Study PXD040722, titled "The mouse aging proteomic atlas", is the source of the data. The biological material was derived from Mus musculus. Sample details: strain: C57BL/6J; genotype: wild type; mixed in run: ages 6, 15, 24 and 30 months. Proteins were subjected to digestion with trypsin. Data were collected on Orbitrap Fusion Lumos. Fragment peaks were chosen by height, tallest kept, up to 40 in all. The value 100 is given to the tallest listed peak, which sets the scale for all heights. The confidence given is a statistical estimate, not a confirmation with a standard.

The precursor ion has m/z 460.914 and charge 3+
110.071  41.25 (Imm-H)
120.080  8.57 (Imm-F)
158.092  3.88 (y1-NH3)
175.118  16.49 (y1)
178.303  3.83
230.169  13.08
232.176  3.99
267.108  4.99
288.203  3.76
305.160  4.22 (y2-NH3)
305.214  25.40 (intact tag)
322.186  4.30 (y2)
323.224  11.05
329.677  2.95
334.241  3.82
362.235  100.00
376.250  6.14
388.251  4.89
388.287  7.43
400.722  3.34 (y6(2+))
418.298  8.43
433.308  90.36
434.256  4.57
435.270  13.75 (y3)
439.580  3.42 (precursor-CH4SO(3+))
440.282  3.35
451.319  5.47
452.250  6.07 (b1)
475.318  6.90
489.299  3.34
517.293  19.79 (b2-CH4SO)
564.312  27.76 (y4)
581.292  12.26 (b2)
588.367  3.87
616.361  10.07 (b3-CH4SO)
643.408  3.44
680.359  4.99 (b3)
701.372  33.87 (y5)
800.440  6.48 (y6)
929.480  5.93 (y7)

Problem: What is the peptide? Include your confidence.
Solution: [+304.2071]-M[+15.9949]EVHELFR, 99%

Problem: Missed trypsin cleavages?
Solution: No site was missed.